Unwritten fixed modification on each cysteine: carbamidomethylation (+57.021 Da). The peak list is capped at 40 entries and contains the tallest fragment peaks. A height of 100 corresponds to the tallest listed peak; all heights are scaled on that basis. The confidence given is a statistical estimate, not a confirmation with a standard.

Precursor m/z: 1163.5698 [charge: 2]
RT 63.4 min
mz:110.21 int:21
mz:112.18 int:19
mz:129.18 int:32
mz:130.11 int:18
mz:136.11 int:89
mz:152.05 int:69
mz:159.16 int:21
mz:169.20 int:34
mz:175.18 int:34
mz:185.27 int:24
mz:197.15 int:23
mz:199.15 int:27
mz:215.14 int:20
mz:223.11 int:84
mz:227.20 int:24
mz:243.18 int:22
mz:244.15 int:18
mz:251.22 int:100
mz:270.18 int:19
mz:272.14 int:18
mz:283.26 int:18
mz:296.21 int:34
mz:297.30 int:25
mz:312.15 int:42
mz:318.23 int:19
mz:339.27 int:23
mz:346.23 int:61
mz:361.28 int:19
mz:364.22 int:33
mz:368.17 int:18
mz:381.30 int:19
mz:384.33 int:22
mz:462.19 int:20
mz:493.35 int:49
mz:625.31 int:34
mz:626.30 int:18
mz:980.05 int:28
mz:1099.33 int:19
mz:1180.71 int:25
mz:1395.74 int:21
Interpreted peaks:
ion	m/z
y1	175.18
y3	462.19
y12	1395.74
b2	251.22
b3	364.22
b4	493.35
b3-18	346.23
a2	223.11
immonium W	159.16
Candidate: HLLEPVLEAMNACGSLEWTR (probable)
Modified residues: only the fixed ones
Molecular formula: C101H160N28O31S2
Calculated monoisotopic mass: 2325.1246 Da
Intensity explained: 33%
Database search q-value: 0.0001
Source protein: Octaprenyl diphosphate synthase (ispB, P0AD57)
Position in protein: 266-285
Taxon: Escherichia coli
Observed mass: 2325.125 Da

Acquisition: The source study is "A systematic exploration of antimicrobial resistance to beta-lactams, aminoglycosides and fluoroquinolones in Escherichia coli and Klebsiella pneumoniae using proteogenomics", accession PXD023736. Organism(s): Escherichia coli. Recorded for this sample: material: cell pellet; medium: Mueller-Hinton II broth; time: overnight culture. Cleavage enzyme: trypsin. MS2 spectra: HCD, acquired on Orbitrap Fusion Lumos. Low-resolution MS/MS; allow 0.5 m/z on fragment masses.